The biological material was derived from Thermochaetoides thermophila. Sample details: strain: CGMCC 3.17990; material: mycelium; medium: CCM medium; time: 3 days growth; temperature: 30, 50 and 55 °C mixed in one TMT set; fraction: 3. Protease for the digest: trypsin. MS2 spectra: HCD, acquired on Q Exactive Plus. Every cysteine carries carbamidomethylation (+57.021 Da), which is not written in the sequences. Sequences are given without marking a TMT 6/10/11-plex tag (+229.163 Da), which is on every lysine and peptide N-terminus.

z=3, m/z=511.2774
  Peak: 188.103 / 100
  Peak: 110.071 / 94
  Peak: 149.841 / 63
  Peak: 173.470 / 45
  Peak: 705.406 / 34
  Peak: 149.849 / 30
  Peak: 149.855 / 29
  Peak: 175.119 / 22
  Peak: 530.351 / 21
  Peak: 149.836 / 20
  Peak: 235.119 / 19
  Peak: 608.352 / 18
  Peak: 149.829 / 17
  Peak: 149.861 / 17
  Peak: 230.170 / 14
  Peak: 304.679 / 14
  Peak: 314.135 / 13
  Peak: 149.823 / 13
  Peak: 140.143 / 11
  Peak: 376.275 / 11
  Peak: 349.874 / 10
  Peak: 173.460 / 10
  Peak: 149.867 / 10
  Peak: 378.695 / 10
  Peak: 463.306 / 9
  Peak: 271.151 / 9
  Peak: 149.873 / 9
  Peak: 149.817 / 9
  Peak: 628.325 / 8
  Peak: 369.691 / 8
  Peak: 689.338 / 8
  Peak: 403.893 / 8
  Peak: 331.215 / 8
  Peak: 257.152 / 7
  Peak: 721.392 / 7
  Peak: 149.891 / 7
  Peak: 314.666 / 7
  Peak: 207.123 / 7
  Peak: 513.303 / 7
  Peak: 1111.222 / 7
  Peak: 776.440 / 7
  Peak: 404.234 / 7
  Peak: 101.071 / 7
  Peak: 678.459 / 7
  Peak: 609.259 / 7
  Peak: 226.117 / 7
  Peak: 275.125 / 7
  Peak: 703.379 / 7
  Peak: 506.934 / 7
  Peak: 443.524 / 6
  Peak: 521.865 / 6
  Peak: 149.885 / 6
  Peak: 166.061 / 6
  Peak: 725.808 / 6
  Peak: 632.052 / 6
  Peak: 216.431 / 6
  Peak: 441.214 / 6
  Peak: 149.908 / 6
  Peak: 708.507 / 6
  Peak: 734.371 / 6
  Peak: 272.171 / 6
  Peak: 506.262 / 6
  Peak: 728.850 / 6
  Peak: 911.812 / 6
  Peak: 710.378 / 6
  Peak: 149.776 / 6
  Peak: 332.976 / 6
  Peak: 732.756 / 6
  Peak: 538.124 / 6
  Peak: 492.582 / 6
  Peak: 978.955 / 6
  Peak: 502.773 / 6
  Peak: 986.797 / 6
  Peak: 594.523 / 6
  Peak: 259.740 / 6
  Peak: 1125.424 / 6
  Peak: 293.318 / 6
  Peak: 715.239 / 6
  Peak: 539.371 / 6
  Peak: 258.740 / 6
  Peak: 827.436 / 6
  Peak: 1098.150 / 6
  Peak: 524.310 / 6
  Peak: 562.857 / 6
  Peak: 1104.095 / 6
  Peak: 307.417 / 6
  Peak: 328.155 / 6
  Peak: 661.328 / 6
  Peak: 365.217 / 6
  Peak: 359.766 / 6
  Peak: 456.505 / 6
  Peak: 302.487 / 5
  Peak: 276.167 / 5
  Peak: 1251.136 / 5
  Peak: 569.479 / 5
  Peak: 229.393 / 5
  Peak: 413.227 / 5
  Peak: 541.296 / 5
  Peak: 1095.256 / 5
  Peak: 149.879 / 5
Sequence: SSHSQAPPPPAAR
Probability correct: 0.99
Molecular formula: C63[13C]4H107N20[15N]O20 | Calculated monoisotopic mass: 1530.8106 Da | Backbone bonds with an ion: 7 of 12 | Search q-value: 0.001 | Neutral mass: 1530.810 Da | Residues the ladder does not order: S1-S2, P8-A12
Fragment matches: 110.071: H immonium, 705.406: y7, 175.119: y1, 608.352: y6, 230.170: whole tag, 304.679: y6^2, 378.695: b5^2, 271.151: b3^2, 628.325: b4, 369.691: b5-H2O^2, 314.666: b4^2, 513.303: a3, 776.440: y8, 404.234: b2, 101.071: Q immonium, 541.296: b3